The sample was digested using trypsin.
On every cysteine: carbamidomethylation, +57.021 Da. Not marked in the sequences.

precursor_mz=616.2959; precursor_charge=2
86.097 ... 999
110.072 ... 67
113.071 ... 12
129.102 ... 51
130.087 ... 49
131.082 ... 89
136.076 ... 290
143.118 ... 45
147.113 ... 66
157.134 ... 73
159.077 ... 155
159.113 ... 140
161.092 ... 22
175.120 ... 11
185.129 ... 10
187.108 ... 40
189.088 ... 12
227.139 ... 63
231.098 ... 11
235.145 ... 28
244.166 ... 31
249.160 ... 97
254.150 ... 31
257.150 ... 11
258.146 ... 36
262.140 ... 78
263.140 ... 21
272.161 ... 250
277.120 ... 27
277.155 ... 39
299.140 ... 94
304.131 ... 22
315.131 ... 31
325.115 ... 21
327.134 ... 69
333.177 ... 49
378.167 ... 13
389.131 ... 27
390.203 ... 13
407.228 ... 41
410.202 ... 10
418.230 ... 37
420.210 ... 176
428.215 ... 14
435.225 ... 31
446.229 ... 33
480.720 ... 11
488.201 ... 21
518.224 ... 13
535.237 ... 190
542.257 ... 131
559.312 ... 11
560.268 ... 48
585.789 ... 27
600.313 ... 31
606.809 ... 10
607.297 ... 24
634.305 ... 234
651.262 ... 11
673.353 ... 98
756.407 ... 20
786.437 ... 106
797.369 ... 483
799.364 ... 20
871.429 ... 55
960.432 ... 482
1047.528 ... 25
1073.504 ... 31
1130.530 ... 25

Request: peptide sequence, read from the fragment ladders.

A precursor at m/z 616.2959 with charge 2+ means a neutral mass of 1230.577 Da.

Reading the y ions from the C-terminus, with water plus a proton (19.018) as the start:
y1 147.113: +128.095 = K
y2 262.140: +115.027 = D
y3 333.177: +71.037 = A
y4 420.210: +87.033 = S
y5 535.237: +115.027 = maybe D
y6 634.305: +99.068 = V
y7 797.369: +163.064 = Y
y8 960.432: +163.063 = Y
y10 1130.530: +170.098 = a gap that may be A + V, or G + L/I (this step gives no order)
What is left from the last y ion to MH+: 101.05 = T

b-ion ladder, read starting at the N-terminus, from a single proton (1.007):
b2 159.077: +158.070 = a gap that may be A + S, or G + T (this step gives no order)
b3 272.161: +113.084 = L/I
b4 435.225: +163.064 = Y

Across the two ladders, b 159.077 to the complement of y 1130.530: 57.02 = G

Sequence with mass gaps: TGLYYV[115.027 Da]SADK. Any L could be I.

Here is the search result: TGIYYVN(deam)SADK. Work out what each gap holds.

115.027 = N(deam) (calculated 115.027)
Whole peptide: calculated 1230.577 Da, measured 1230.577.

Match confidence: secure, 99%
Marked peaks:
| m/z | ion |
|---|---|
| 86.10 | imm L/I |
| 129.10 | y1-H2O |
| 130.09 | y1-NH3 |
| 131.08 | a2 |
| 136.08 | imm Y |
| 147.11 | y1 |
| 159.08 | b2 |
| 235.15 | internal YV-CO |
| 244.17 | a3 |
| 249.16 | internal IY-CO |
| 254.15 | b3-H2O |
| 262.14 | y2 |
| 263.14 | internal YV |
| 272.16 | b3 |
| 277.16 | internal IY |
| 299.14 | internal YY-CO |
| 327.13 | internal YY |
| 333.18 | y3 |
| 378.17 | internal YVN(deam) |
| 389.13 | internal N(deam)SAD |
| 407.23 | a4 |
| 420.21 | y4 |
| 435.23 | b4 |
| 480.72 | y8^2 |
| 535.24 | y5 |
| 607.30 | precursor-H2O^2 |
| 634.31 | y6 |
| 797.37 | y7 |
| 960.43 | y8 |
| 1130.53 | y10 |